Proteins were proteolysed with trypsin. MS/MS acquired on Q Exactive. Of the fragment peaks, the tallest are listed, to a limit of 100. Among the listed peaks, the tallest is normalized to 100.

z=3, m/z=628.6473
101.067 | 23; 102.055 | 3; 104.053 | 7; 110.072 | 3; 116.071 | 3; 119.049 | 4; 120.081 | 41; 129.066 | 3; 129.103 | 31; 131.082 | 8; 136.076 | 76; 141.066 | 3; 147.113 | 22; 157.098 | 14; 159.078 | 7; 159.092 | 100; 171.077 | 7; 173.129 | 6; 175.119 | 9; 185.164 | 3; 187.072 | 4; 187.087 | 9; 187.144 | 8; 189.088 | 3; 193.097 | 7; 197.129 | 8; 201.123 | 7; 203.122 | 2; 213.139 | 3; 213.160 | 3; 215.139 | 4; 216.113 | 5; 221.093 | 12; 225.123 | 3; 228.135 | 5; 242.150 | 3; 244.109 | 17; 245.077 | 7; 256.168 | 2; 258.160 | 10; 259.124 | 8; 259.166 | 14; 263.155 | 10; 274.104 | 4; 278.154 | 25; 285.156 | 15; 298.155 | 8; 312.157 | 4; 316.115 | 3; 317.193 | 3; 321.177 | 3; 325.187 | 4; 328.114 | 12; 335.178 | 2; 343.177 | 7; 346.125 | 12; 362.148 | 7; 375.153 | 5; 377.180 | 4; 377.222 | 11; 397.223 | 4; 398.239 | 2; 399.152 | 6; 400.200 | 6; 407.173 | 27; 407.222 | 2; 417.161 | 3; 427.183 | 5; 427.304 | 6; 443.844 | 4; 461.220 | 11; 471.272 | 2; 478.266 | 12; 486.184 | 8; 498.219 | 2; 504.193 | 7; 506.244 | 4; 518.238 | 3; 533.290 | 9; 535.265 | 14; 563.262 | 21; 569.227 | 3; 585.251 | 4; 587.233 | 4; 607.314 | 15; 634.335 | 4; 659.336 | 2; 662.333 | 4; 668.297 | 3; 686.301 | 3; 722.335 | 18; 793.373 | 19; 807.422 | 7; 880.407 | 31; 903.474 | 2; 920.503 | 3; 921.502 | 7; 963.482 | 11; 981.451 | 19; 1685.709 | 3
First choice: YGWVGVQLTSADETVMK
ID confidence: confident, 99%
Modifications: none | Calculated monoisotopic mass: 1882.9135 Da | Explained intensity: 69% | Order not fixed by the main ion series: Y1-G2, Q7-L8
Labelled peaks: y1 +K 147.113; y2 +M 278.154; y3 +V 377.222; y4 +T 478.266; y5 +E 607.314; y6 +D 722.335; y7 +A 793.373; y8 +S 880.407; y9 +T 981.451; b2 +YG 221.093; b3 +W 407.173; b4 +V 506.244; b5 +G 563.262; b6 +V 662.333; b8 +QL 903.474; y1-H2O 129.103; a2 193.097; a5 535.265; a6 634.335; int SA-CO 131.082; int SA-H2O 141.066; int VG 157.098; int SA 159.078; int TS-H2O 171.077; int TV-CO 173.129; int AD 187.072; int LT-CO 187.144; int TS 189.088; int LT-H2O 197.129; int TV 201.123; int LT 215.139; int GW-CO 216.113; int VQ 228.135; int QL 242.150; int GW 244.109; int DE 245.077; int VGV 256.168; int SAD 274.104; int GVQ 285.156; int ADE 316.115; int DET-H2O 328.114; int GWV 343.177; int DET 346.125; int TSAD 375.153; int GVQL 398.239; int GWVG 400.200; int ADET 417.161; imm. E 102.055; imm. M 104.053; imm. Y 136.076; imm. W 159.092